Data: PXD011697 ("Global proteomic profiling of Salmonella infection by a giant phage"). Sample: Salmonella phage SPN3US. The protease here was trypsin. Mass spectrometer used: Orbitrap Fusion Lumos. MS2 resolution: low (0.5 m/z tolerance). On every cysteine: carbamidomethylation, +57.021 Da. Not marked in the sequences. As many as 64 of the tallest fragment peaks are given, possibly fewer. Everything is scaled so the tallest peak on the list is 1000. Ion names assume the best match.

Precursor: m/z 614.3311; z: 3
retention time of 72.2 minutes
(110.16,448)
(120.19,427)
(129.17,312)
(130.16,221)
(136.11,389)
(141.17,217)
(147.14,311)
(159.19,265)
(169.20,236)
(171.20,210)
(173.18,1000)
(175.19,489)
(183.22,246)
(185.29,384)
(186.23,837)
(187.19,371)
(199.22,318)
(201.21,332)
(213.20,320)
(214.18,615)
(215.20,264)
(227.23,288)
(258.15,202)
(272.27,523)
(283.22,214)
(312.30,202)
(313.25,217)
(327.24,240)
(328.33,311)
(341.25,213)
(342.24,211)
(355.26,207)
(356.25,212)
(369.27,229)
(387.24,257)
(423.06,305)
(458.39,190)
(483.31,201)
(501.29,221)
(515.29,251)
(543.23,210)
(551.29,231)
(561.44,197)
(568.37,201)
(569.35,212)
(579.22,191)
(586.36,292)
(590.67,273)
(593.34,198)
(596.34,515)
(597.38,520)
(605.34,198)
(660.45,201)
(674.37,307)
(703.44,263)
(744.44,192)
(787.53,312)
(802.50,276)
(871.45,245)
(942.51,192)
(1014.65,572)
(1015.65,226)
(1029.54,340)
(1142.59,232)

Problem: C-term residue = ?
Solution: R, arginine.

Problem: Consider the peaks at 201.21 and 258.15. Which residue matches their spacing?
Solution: That is a gap of 56.94, so it matches glycine (G) (residue mass 57.02).

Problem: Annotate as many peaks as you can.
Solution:
y1 +R: 175.19
y2 +H: 312.30
y3++ +I: 213.20
y5++ +ET: 328.33
y7 +SE: 871.45
y8 +A: 942.51
y9 +S: 1029.54
y9++: 515.29
y10 +L: 1142.59
b2 +SL: 201.21
b3 +G: 258.15
b6 +NTL: 586.36
b2-H2O: 183.22
b4-NH3: 355.26
b6-H2O: 568.37
b6-NH3: 569.35
a2: 173.18
imm H: 110.16

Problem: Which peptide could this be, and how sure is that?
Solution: SLGNTLLLSASEETIHR [confident, 99%]

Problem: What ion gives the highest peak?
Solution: m/z 173.18 represents a2, namely the first 2 residues (SL), charge 1+, minus CO.

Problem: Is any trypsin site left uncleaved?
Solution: There are none.

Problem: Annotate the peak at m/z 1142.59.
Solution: That's y10 at m/z 1142.59, in other words the last 10 residues (LSASEETIHR), charge 1+.